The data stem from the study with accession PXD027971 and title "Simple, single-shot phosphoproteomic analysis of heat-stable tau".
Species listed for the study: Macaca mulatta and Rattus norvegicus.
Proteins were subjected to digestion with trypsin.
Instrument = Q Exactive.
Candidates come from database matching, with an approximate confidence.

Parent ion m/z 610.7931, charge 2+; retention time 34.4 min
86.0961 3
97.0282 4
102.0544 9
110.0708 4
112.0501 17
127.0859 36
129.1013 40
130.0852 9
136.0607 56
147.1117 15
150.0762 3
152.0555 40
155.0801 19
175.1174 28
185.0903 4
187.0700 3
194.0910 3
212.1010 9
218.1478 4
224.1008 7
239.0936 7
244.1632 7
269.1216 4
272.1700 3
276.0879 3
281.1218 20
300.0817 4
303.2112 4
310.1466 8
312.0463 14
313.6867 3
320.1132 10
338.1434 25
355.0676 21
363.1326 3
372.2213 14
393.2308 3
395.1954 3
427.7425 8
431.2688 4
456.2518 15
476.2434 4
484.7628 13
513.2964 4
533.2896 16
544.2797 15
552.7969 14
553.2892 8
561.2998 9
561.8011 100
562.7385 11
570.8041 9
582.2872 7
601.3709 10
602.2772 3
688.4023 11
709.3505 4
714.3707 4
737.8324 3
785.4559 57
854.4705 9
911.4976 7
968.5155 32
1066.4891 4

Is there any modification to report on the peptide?
The answer is yes: phosphorylation on S5.

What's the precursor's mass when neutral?
1219.572 Da. Working: subtract the proton mass 1.00728 from the m/z, then multiply by 2.

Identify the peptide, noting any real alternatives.
GPGGS[Phospho]PSGLQKR, probability 99%

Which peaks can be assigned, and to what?
86.0961 imm. L/I | 127.0859 a2 | 155.0801 b2 | 175.1174 y1 | 185.0903 internal PS | 194.0910 b3-H2O | 212.1010 b3 | 269.1216 b4 | 303.2112 y2 | 338.1434 b5-H3PO4 | 393.2308 y7++ | 427.7425 y8-H3PO4++ | 431.2688 y3 | 456.2518 y9-H3PO4++ | 484.7628 y10-H3PO4++ | 533.2896 y11-H3PO4++ | 561.8011 parent-H3PO4++ | 601.3709 y5 | 602.2772 parent-NH3++ | 688.4023 y6 | 785.4559 y7 | 854.4705 y8-H3PO4 | 911.4976 y9-H3PO4 | 968.5155 y10-H3PO4 | 1066.4891 y10